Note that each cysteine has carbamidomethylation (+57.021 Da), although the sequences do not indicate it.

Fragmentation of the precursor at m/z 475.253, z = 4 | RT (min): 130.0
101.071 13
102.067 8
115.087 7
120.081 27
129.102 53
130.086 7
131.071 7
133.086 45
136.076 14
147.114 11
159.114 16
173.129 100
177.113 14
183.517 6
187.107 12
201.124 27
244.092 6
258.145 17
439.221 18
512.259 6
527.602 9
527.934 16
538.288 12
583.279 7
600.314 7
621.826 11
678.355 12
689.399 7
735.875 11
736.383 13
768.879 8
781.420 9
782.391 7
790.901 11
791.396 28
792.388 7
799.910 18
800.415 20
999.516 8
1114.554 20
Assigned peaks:
173.129 internal SL-CO
129.102 y1-H2O
791.396 y13-NH3^2
120.081 F immonium
201.124 internal SL
800.415 y13^2+i
1114.554 y9
799.910 y13^2
439.221 y3
258.145 y2-H2O
159.114 a2
136.076 Y immonium
736.383 y12^2+i
101.071 Q immonium
538.288 y4
678.355 y11^2
187.107 b2
735.875 y12^2
147.114 y1
790.901 y13-H2O^2
621.826 y10^2
781.420 y6
999.516 y8
600.314 y15^3
130.086 y1-NH3
244.092 internal QD
Matches: {"VSLQDIKDFADKVYT(fo)K": "90%"}
Elemental formula: C86H136N20O28; Monoisotopic mass: 1896.9833 Da; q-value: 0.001; Organism: Saccharomyces cerevisiae; Observed mass: 1896.983 Da; Residues whose order the peaks leave open: F9-A10, D11-K12, Y14-T15

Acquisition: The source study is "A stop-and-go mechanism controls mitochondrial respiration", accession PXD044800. The biological material was derived from Saccharomyces cerevisiae. Recorded for this sample: material: mitochondria. The sample was digested using trypsin. Data acquired on Orbitrap Exploris 480.